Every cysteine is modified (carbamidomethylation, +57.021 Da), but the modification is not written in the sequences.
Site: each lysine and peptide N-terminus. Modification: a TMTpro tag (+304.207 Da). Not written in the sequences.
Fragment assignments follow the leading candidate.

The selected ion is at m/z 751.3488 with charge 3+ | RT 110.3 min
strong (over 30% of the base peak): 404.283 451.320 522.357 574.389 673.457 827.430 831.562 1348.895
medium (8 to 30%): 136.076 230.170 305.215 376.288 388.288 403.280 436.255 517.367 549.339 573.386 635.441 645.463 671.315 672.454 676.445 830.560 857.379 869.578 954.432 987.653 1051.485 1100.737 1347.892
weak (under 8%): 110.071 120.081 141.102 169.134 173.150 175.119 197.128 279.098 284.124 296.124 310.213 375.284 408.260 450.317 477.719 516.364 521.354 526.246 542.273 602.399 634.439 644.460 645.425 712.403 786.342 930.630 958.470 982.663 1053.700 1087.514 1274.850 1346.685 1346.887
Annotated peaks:
175.12: y1
542.27: y4
671.32: y5
786.34: y6
857.38: y7
954.43: y8
477.72: y8(2+)
1051.49: y9
526.25: y9(2+)
436.26: b1
549.34: b2
712.40: b3
827.43: b4
958.47: b5
1087.51: b6
408.26: a1
284.12: int. PAD
120.08: Imm-F
136.08: Imm-Y
305.22: intact tag
Rank 1: MLYDMENPPADEYFGR
Match confidence: firm, 99%
Modified residues: only the fixed ones | Calculated mass: 2251.0250 Da | Error: -0.2 ppm | Share of listed intensity explained: 24% | Bonds covered: 13 of 15 | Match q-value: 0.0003 | Organism: Homo sapiens | Order not shown by the fragments: Y13-G15

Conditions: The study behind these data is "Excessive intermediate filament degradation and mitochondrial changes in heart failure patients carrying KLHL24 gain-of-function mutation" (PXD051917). The sample under study is from Homo sapiens. The proteins underwent trypsin digestion. Instrument: Orbitrap Exploris 480; fragmentation: HCD.